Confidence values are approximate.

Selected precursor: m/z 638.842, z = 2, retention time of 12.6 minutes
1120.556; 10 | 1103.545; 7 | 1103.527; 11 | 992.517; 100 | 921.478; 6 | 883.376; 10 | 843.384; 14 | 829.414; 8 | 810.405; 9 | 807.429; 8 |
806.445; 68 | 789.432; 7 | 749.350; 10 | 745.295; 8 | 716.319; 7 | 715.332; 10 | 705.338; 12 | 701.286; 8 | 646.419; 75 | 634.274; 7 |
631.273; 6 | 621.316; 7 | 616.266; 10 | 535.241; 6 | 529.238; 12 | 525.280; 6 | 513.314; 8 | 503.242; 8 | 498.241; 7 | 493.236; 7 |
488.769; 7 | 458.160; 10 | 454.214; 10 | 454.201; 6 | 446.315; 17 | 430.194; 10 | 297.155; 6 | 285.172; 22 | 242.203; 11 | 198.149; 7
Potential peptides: {"(cam)-VQWC(cam)SLSVIK": "40%"}
Measured neutral mass: 1275.669 Da
Annotation: {"454.21": "b(3)-NH3", "631.27": "b(4)", "646.42": "y(6)", "789.43": "y(7)-NH3", "806.45": "y(7)", "992.52": "y(8)", "1103.55": "y(9)-NH3"}

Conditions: Species sampled: Mus musculus. Proteolysis: trypsin.